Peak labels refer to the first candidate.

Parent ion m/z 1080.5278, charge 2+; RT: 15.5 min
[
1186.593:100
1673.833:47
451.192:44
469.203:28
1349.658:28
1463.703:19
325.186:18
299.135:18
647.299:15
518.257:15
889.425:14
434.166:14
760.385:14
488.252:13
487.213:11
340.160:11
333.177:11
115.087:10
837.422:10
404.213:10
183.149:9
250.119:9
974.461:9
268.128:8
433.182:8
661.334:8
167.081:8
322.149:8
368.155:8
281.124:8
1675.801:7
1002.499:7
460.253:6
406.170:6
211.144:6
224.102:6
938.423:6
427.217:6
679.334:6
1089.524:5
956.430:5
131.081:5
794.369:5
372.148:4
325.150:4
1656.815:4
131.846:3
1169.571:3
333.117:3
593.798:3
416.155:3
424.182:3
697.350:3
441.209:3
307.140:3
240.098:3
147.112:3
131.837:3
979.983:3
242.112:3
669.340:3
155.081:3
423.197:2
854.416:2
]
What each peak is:
  147.112 y1
  155.081 int. GP
  183.149 int. PI-28
  211.144 int. PI
  224.102 int. GPS-18
  242.112 int. GPS
  281.124 b4-18
  299.135 b4
  325.186 int. PIN
  333.177 y3
  368.155 b5-18
  372.148 int. ENAG
  404.213 y4
  427.217 int. PSLE
  469.203 b6-18
  487.213 b6
  488.252 int. PINY
  518.257 y5
  593.798 y11(2+)
  647.299 y6
  669.340 int. PSLEIE
  679.334 b8-18
  697.350 b8
  760.385 y7
  794.369 b9-17
  837.422 y15(2+)
  889.425 y8
  974.461 b10
  979.983 y18(2+)
  1002.499 y9
  1169.571 y11-17
  1186.593 y11
  1349.658 y12
  1463.703 y13
  1656.815 y15-17
  1673.833 y15
Plausible peptides:
- SGGPSTPINYPSLEIENAGEK	almost certain, 99%
PTMs: none; Molecular formula: C93H146N24O35; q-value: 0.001; Source protein: 2-oxoisovalerate dehydrogenase subunit beta, mitochondrial (bkdB, Q55FN7); Taxon: Dictyostelium discoideum

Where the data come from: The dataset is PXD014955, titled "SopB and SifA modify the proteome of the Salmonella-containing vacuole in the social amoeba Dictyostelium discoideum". The study's record names Dictyostelium discoideum and Salmonella enterica subsp. enterica serovar Typhimurium str. 14028S. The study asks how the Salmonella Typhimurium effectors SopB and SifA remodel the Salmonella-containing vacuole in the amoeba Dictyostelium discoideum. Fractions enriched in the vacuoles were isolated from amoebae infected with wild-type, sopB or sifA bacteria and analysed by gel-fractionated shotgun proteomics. Experimental condition: fraction: gel slice 7. Proteolytic enzyme: trypsin. These are HCD spectra acquired on Q Exactive.